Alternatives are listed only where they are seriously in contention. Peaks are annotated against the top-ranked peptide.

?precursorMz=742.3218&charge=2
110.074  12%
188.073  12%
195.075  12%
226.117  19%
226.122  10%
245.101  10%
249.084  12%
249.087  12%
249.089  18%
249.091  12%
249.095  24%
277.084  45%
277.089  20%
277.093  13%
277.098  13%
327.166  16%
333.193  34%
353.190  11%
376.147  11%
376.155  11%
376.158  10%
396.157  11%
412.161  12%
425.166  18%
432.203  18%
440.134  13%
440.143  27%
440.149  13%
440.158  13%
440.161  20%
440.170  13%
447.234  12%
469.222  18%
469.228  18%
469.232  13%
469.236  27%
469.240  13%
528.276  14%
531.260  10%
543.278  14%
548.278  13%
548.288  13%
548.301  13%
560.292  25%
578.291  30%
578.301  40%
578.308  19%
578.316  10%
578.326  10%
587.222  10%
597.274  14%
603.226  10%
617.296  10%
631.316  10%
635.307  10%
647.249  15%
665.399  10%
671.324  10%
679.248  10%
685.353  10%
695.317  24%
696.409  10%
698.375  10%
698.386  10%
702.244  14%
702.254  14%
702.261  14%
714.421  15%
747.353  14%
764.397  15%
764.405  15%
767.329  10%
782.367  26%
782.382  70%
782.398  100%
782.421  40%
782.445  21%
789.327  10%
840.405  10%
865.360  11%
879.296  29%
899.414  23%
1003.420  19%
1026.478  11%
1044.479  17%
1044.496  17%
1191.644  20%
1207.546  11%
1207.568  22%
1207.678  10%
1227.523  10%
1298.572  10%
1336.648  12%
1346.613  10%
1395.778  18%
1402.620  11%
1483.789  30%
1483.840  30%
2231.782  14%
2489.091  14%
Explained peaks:
y(2) +KW	333.193
y(3) +N	447.234
y(4) +T	548.278
y(5) +H	685.353
y(6) +P	782.398
y(8) +FD	1044.496
y(9) +Y	1207.546
b(2) +M(+15.99)E	277.084
b(3) +Y	440.149
b(4) +F	587.222
b(5) +D	702.244
y(4)-17	531.260
y(6)-18	764.397
y(8)-18	1026.478
a(2)	249.091
a(3)	412.161
int. PHTNK	578.308
H immonium	110.074
Candidates, best first:
- M(+15.99)EYFDPHTNKW (99%)
Molecular formula: C68H90N16O20S
Monoisotopic mass: 1482.6238 Da
Mass error: +3.5 ppm
Explained intensity: 21%
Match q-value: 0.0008
Taxon: Homo sapiens
Residues whose order the peaks leave open: M1-E2, K10-W11

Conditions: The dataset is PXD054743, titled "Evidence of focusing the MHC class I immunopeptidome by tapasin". In terms of species, the sample is from Homo sapiens. Recorded for this sample: strain: LCL 721.220; material: B-lymphoblast cell line; genotype: HLA-B*44:02 with tapasin; extract: MHC class I immunoaffinity purified peptides, acid eluted; fraction: 8. The analysis was done without digesting the sample with a protease. Instrument used: TripleTOF 5600.